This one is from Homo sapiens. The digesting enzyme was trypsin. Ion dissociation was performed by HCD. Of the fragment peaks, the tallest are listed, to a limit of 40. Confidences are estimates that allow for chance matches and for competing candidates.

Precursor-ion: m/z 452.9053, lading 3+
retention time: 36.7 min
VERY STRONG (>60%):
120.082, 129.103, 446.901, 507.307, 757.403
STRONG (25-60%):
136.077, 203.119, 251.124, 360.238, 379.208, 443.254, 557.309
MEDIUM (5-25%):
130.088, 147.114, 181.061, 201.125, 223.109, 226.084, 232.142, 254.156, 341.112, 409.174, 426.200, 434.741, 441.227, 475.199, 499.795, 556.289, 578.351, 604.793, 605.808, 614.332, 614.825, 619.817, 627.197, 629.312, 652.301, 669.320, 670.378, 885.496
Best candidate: ENDIKSYFGRK (prob. 0.99)
Mods: none; Explained intensity: 74%; Bonds covered: 9 of 10; Source protein: Flap endonuclease 1 (FEN1, P39748); Taxon: Homo sapiens
Interpreted peaks: 120.082 imm(F), 129.103 y1-18, 130.088 y1-17, 136.077 imm(Y), 147.114 y1, 226.084 b2-18, 254.156 y4^2, 341.112 b3-18, 360.238 y3, 379.208 y6^2, 434.741 y7-17^2, 443.254 y7^2, 446.901 precursor-18^3, 499.795 y8^2, 507.307 y4, 557.309 y9^2, 614.332 y10^2, 669.320 b6-18, 670.378 y5, 757.403 y6, 885.496 y7